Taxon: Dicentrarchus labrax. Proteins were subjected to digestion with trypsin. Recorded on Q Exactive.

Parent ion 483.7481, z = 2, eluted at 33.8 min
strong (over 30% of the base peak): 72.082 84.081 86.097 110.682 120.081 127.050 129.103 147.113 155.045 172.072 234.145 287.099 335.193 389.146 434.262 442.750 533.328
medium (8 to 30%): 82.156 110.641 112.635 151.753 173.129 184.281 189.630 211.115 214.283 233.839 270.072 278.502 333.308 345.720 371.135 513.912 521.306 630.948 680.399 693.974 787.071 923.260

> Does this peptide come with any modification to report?
No modifications to list.

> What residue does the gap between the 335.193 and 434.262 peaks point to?
Between the peaks lies a gap of 99.069, matching valine (V), for which the residue mass is 99.068.

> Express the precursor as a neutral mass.
The neutral mass is 965.482 Da, from (m/z − 1.00728) × 2.

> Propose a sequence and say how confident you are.
1. GNDFVVTSK (confidence 99%)

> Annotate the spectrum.
imm V	72.082
imm K-NH3	84.081
imm F	120.081
y1-H2O	129.103
y1	147.113
b2-NH3	155.045
b2	172.072
y2	234.145
b3-NH3	270.072
b3	287.099
y3	335.193
y4	434.262
y5	533.328
y6	680.399